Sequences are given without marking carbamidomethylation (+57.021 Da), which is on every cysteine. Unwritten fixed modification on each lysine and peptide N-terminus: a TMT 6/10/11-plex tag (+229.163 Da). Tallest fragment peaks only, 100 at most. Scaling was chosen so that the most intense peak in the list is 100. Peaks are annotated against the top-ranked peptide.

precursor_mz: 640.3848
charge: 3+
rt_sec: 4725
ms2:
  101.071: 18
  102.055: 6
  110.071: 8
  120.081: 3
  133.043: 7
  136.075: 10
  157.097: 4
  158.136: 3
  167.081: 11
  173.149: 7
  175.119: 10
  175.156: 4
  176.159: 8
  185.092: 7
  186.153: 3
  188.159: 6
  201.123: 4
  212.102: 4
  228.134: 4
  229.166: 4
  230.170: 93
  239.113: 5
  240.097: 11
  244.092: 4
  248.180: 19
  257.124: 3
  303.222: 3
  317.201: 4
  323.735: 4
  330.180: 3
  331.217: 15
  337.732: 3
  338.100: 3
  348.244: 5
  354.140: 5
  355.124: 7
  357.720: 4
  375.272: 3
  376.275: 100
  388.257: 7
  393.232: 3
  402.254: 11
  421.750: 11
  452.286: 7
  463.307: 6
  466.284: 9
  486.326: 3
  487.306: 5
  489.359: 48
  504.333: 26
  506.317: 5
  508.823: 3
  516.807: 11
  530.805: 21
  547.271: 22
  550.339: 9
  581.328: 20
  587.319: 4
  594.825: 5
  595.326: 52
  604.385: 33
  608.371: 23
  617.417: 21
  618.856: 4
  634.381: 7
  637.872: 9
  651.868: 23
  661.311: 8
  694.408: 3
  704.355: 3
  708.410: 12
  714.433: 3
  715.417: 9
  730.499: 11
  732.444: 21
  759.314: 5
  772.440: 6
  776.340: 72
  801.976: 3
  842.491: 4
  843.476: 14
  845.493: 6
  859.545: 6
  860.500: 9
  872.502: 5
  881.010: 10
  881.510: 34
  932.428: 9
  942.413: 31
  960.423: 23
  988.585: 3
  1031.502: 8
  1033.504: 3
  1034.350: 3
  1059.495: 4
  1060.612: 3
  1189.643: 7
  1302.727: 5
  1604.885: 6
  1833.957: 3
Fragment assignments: y(1) (376.275), y(2) (504.333), y(3) (617.417), y(4) (730.499), y(5) (859.545), y(6) (988.585), y(9)^2+ (801.976), b(1) (317.201), b(2)^2+ (337.732), b(3)^2+ (402.254), b(4)^2+ (466.284), b(5)^2+ (530.805), b(6) (1189.643), b(6)^2+ (595.326), b(7) (1302.727), b(7)^2+ (651.868), b(8)^2+ (708.410), b(9)^2+ (772.440), y(2)-H2O (486.326), y(2)-NH3 (487.306), p-H2O^3+ (634.381), imm(Q) (101.071), imm(E) (102.055), cleaved tag (230.170)
Proposed sequence: SKEQEELLQK
Confidence: 99%
Matched intensity: 38%
Bond coverage: 9 of 9
Protein match: Oxidized low-density lipoprotein receptor 1 (Olr1, Q9EQ09)
Taxon: Mus musculus
Precursor neutral mass: 1918.133 Da
Order taken from the database: none

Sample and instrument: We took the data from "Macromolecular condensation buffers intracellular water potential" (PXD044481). Material from Mus musculus was analysed. Experimental condition: material: primary lung fibroblasts; tmt channels: control, hypoosmotic, hyperosmotic, low temperature, high temperature (duplicates) mixed in one run. Digestion enzyme: trypsin. Fragment spectra were generated by HCD and measured on Q Exactive.